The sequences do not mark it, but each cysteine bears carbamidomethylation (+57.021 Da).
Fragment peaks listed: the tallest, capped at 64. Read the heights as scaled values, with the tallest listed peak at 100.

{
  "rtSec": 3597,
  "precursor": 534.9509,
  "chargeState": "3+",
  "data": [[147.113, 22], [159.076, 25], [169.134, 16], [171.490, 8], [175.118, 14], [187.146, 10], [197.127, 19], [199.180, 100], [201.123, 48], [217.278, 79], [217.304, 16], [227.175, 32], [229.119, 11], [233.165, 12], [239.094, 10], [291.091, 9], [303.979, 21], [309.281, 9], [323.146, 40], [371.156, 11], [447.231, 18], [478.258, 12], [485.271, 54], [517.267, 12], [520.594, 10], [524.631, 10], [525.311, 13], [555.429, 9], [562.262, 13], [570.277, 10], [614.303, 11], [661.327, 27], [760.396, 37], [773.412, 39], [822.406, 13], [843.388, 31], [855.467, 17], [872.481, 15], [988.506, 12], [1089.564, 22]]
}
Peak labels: 147.113: y1+ +K, 447.231: y3+ +HY, 562.262: y4+ +D, 661.327: y5+ +V, 760.396: y6+ +V, 988.506: y8+ +DI, 1089.564: y9+ +T, 227.175: b2+ +LI, 855.467: y7-H2O+, 199.180: a2+
Call: LISAETDIVVDHYK
Probability: 99%
Modified residues: none; Error: +0.5 ppm; Matched intensity: 33%; Bonds covered: 8 of 13; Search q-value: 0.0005; Protein match: Heat shock protein 75 kDa, mitochondrial (trap1, A0A2R8RKV0); Protein positions: 625-638; Taxon: Danio rerio; Measured neutral mass: 1601.831 Da; Order taken from the database: S3-E5, D7-I8, H12-Y13

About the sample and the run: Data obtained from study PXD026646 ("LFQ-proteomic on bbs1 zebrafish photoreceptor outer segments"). The biological material was derived from Danio rerio. Conditions of this sample: material: photoreceptor outer segments (retina); genotype: bbs1 knockout; time: adult, 5 months; extract: sucrose gradient enriched outer segments. Digested with trypsin. The peptide ions were fragmented by HCD; the mass spectrometer was Q Exactive HF.